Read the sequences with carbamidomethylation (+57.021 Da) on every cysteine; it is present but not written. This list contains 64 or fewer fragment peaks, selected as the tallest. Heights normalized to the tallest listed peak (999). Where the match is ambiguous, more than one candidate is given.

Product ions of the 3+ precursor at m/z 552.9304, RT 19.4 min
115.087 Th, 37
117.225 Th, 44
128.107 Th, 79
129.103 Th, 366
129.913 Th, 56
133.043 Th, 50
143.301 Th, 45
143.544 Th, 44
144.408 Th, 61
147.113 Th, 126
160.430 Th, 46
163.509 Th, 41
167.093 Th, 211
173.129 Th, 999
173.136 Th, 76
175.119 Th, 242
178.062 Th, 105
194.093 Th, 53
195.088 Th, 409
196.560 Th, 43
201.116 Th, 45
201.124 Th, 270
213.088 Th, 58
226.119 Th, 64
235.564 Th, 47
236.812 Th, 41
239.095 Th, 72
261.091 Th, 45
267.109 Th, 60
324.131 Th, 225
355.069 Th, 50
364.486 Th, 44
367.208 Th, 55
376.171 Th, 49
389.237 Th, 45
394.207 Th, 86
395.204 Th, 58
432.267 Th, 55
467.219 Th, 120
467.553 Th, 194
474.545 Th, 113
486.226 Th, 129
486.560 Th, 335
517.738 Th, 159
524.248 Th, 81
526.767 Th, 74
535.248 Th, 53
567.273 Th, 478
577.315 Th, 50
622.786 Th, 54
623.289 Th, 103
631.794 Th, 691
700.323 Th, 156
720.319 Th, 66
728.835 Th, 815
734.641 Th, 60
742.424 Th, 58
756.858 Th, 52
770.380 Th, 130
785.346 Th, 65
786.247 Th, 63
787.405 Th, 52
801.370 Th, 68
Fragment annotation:
| m/z | ion |
|---|---|
| 133.043 | immonium C(cam) |
| 167.093 | internal GH-CO |
| 173.129 | a(2) |
| 175.119 | y(1) |
| 195.088 | internal GH |
| 201.124 | b(2) |
| 267.109 | internal HE |
| 324.131 | internal GHE |
| 367.208 | a(4) |
| 394.207 | y(6)++ |
| 395.204 | b(4) |
| 432.267 | y(3) |
| 467.219 | y(11)+++ |
| 467.553 | y(11)+++ 13C |
| 486.226 | y(12)+++ |
| 517.738 | y(8)++ |
| 524.248 | b(5) |
| 567.273 | y(9)++ |
| 622.786 | y(10)-H2O++ |
| 631.794 | y(10)++ |
| 700.323 | y(11)++ |
| 720.319 | y(12)-NH3++ |
| 728.835 | y(12)++ |
| 770.380 | y(6)-NH3 |
| 787.405 | y(6) |
Interpretation: TVGHEVSCPEETRR
Estimated confidence: near certain
Modifications: only the fixed ones
Formula: C66H109N23O25S
Calculated mass: 1655.7686 Da
Error: +0.5 ppm
Share of listed intensity explained: 67%
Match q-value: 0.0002
Protein: Phosphomannomutase (PMM2, A0A671UVY5)
Protein positions: 229-242
Protein's organism: Sparus aurata
Precursor neutral mass: 1655.769 Da

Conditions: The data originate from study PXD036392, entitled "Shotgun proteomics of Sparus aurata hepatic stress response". The sample analysed here came from Sparus aurata. Conditions of this sample: material: liver; trial: net handling; time: 45 days. Digestion protease: trypsin. For these measurements the instrument was Q Exactive.